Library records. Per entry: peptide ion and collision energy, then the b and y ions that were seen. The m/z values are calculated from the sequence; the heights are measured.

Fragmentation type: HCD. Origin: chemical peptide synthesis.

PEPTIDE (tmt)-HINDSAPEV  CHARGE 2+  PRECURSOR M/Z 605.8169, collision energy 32
Peak: 118.09, Intensity: 1 [y1] | Peak: 247.13, Intensity: 6 [y2] | Peak: 344.18, Intensity: 100 [y3] | Peak: 355.20, Intensity: 8 [b4(2+)] | Peak: 367.23, Intensity: 7 [b1] | Peak: 398.71, Intensity: 18 [b5(2+)] | Peak: 415.22, Intensity: 4 [y4] | Peak: 434.23, Intensity: 11 [b6(2+)] |
Peak: 480.31, Intensity: 7 [b2] | Peak: 482.76, Intensity: 3 [b7(2+)] | Peak: 547.28, Intensity: 3 [b8(2+)] | Peak: 594.36, Intensity: 3 [b3] | Peak: 709.38, Intensity: 16 [b4] | Peak: 796.42, Intensity: 29 [b5] | Peak: 867.45, Intensity: 99 [b6] | Peak: 1093.55, Intensity: 3 [b8]

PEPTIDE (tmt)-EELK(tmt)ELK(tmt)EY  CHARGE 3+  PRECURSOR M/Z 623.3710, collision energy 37
Peak: 359.21, Intensity: 69 [b1] | Peak: 479.80, Intensity: 36 [b4(2+)] | Peak: 488.26, Intensity: 100 [b2] | Peak: 544.32, Intensity: 86 [b5(2+)] | Peak: 600.87, Intensity: 42 [b6(2+)] | Peak: 601.34, Intensity: 46 [b3] | Peak: 634.39, Intensity: 31 [y6(2+)] | Peak: 668.38, Intensity: 70 [y3] |
Peak: 690.93, Intensity: 72 [y7(2+)] | Peak: 755.45, Intensity: 60 [y8(2+)] | Peak: 781.47, Intensity: 76 [y4] | Peak: 910.51, Intensity: 70 [y5] | Peak: 1087.64, Intensity: 23 [b5] | Peak: 1200.72, Intensity: 15 [b6]

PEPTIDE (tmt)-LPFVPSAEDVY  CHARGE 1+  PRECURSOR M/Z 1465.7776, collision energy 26
Peak: 343.25, Intensity: 21 [b1] | Peak: 440.31, Intensity: 1 [b2] | Peak: 587.38, Intensity: 15 [b3] | Peak: 686.44, Intensity: 100 [b4] | Peak: 780.34, Intensity: 29 [y7] | Peak: 783.50, Intensity: 1 [b5] | Peak: 870.53, Intensity: 4 [b6] | Peak: 879.41, Intensity: 4 [y8] |
Peak: 941.57, Intensity: 8 [b7] | Peak: 1070.61, Intensity: 11 [b8] | Peak: 1123.53, Intensity: 51 [y10] | Peak: 1185.64, Intensity: 32 [b9] | Peak: 1284.70, Intensity: 31 [b10]

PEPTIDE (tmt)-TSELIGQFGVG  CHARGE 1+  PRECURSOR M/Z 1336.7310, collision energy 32
Peak: 331.22, Intensity: 9 [b1] | Peak: 379.20, Intensity: 1 [y4] | Peak: 418.25, Intensity: 8 [b2] | Peak: 547.29, Intensity: 63 [b3] | Peak: 660.38, Intensity: 100 [b4] | Peak: 773.46, Intensity: 66 [b5] | Peak: 830.48, Intensity: 29 [b6] | Peak: 958.54, Intensity: 47 [b7] |
Peak: 1105.61, Intensity: 18 [b8] | Peak: 1162.63, Intensity: 20 [b9] | Peak: 1261.70, Intensity: 11 [b10]

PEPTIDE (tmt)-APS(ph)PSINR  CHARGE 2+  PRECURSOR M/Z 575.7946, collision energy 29
Peak: 175.12, Intensity: 8 [y1] | Peak: 289.16, Intensity: 9 [y2] | Peak: 301.21, Intensity: 33 [b1] | Peak: 402.25, Intensity: 3 [y3] | Peak: 565.26, Intensity: 12 [b3] | Peak: 586.33, Intensity: 100 [y5] | Peak: 749.34, Intensity: 1 [b5] | Peak: 850.38, Intensity: 7 [y7] |
Peak: 862.43, Intensity: 1 [b6] | Peak: 976.47, Intensity: 2 [b7]

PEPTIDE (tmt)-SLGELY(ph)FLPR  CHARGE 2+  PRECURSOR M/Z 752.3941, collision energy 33
Peak: 175.12, Intensity: 26 [y1] | Peak: 272.17, Intensity: 100 [y2] | Peak: 317.20, Intensity: 39 [b1] | Peak: 385.26, Intensity: 11 [y3] | Peak: 430.29, Intensity: 32 [b2] | Peak: 487.31, Intensity: 11 [b3] | Peak: 532.32, Intensity: 7 [y4] | Peak: 616.35, Intensity: 28 [b4] |
Peak: 729.43, Intensity: 21 [b5] | Peak: 775.35, Intensity: 6 [y5] | Peak: 888.44, Intensity: 16 [y6] | Peak: 972.46, Intensity: 18 [b6] | Peak: 1017.48, Intensity: 2 [y7] | Peak: 1074.50, Intensity: 21 [y8] | Peak: 1119.53, Intensity: 23 [b7] | Peak: 1187.59, Intensity: 12 [y9] |
Peak: 1232.62, Intensity: 30 [b8] | Peak: 1329.67, Intensity: 6 [b9]